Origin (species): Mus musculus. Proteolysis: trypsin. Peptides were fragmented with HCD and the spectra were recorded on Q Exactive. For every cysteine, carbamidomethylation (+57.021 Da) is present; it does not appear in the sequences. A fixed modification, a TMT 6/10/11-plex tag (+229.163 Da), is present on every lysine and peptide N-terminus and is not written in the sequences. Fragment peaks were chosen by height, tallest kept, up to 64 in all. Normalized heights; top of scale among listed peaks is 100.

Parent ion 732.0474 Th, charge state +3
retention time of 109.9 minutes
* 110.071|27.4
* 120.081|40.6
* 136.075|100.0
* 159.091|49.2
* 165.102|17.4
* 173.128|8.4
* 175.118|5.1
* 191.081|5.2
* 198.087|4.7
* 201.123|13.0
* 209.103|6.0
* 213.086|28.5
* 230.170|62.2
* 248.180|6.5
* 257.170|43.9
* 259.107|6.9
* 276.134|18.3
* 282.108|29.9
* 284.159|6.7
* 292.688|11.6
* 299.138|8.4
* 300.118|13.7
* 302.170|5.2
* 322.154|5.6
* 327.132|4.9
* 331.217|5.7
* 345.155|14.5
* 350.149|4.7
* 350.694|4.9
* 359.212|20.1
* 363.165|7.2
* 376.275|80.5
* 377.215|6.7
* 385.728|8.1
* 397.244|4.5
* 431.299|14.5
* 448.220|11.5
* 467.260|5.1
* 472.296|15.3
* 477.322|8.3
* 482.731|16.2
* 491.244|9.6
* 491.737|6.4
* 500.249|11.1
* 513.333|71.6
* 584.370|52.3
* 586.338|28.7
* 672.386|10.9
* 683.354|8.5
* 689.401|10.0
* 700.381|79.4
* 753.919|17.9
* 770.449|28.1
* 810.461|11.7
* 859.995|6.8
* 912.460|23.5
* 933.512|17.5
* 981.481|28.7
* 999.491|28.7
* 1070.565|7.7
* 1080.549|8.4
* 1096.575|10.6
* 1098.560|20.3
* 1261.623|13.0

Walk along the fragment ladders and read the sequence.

With m/z 732.0474 and charge 3+, the precursor has a neutral mass of 2193.120 Da.

The y series goes from the C-terminus, and its starting value is water plus a proton (19.018):
y1 376.275: +357.257 = K(+229.16)
y2 513.333: +137.058 = H
y3 584.370: +71.037 = A
y4 770.449: +186.079 = W
y5 933.512: +163.063 = Y
y6 1096.575: +163.063 = Y
From the final y ion to the full peptide (MH+): 1097.55 = a stretch that the mass alone does not identify

b ions in order from the N-terminus, measured from a proton (1.007):
b1 359.212: +358.205 = E with the terminal +229.16
b2 472.296: +113.084 = L/I
b3 586.338: +114.042 = N
b4 700.381: +114.043 = N
b6 912.460: +212.079 = a mass that would fit D + P
b7 999.491: +87.031 = S
b8 1098.560: +99.069 = V
b9 1261.623: +163.063 = Y

That gives ELNN<gap 212.079>SVYYWAHK; these steps do not settle the rest. I and L are not distinguished.

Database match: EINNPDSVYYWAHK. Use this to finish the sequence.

212.079: PD, 212.080 by calculation
Peptide mass: 2193.126 Da (calculated).

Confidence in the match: confident
Peak assignments:
* 110.071 = immonium H
* 136.075 = immonium Y
* 159.091 = immonium W
* 209.103 = internal-AH
* 213.086 = internal-PD
* 230.170 = intact tag
* 257.170 = y2++
* 282.108 = internal-PDS-H2O
* 292.688 = y3++
* 299.138 = internal-YY-CO
* 300.118 = internal-PDS
* 322.154 = internal-YW-CO
* 327.132 = internal-YY
* 331.217 = a1+
* 350.149 = internal-YW
* 359.212 = b1+
* 376.275 = y1+
* 377.215 = y4-NH3++
* 385.728 = y4++
* 467.260 = y5++
* 472.296 = b2+
* 513.333 = y2+
* 584.370 = y3+
* 586.338 = b3+
* 672.386 = a4+
* 683.354 = b4-NH3+
* 700.381 = b4+
* 770.449 = y4+
* 912.460 = b6+
* 933.512 = y5+
* 981.481 = b7-H2O+
* 999.491 = b7+
* 1070.565 = a8+
* 1080.549 = b8-H2O+
* 1096.575 = y6+
* 1098.560 = b8+
* 1261.623 = b9+